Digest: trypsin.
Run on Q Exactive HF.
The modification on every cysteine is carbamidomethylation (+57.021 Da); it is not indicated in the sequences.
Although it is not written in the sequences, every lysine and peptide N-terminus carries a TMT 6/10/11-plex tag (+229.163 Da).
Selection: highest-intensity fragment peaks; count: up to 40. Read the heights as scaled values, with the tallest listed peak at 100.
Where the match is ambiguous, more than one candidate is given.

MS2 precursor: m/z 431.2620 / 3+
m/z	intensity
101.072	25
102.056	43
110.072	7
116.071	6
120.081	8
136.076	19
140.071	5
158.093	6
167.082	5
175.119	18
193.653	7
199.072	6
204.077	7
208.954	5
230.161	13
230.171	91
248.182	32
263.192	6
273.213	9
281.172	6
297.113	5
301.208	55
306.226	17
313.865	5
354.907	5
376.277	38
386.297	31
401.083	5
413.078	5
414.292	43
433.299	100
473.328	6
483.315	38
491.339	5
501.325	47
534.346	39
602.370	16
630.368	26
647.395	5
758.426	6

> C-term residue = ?
K, lysine.

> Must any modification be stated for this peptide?
No.

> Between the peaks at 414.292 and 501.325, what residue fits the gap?
The step is 87.033; serine (S) has residue mass 87.032 and matches it.

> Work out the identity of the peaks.
376.28: y1, 433.30: y2, 534.35: y3, 301.21: b1, 414.29: b2, 501.33: b3, 630.37: b4, 758.43: b5, 483.32: b3-H2O, 273.21: a1, 386.30: a2, 473.33: a3, 602.37: a4, 101.07: imm. Q, 102.06: imm. E, 230.17: intact tag

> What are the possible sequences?
AISEQTGK - 99%